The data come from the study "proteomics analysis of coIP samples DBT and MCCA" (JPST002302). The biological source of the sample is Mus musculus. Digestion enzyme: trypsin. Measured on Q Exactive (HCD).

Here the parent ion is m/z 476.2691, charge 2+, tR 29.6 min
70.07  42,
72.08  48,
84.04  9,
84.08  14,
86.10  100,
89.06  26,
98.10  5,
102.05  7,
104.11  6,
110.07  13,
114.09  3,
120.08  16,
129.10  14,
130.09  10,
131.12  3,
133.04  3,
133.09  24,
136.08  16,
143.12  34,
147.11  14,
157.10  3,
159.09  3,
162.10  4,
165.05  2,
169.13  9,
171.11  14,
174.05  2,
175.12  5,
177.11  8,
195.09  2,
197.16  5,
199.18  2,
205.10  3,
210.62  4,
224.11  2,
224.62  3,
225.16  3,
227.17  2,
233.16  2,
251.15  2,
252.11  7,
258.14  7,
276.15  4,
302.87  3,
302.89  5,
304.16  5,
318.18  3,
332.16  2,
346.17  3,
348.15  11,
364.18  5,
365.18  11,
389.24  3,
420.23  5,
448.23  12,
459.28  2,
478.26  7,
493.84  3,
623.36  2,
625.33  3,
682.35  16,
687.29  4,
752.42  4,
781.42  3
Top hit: GLVGFLW[Dioxidation]K
Estimated confidence: 90%
Alternative assignments: none
Modifications: dioxidation on W7
Molecular formula: C47H70N10O11
Monoisotopic mass: 950.5226 Da
Mass error: +1.1 ppm
Intensity explained: 54%
Residues whose order the peaks leave open: G1-L2
Labelled peaks: {"72.08": "Imm-V", "84.08": "Imm-K-NH3", "86.10": "Imm-L/I", "120.08": "Imm-F", "129.10": "y1-H2O", "130.09": "y1-NH3", "143.12": "a2", "147.11": "y1", "157.10": "int VG", "159.09": "Imm-W", "171.11": "b2", "205.10": "int GF", "304.16": "int VGF", "318.18": "int GFL", "332.16": "int LW[Dioxidation]", "348.15": "y2-NH3", "365.18": "y2", "478.26": "y3", "625.33": "y4", "682.35": "y5", "781.42": "y6"}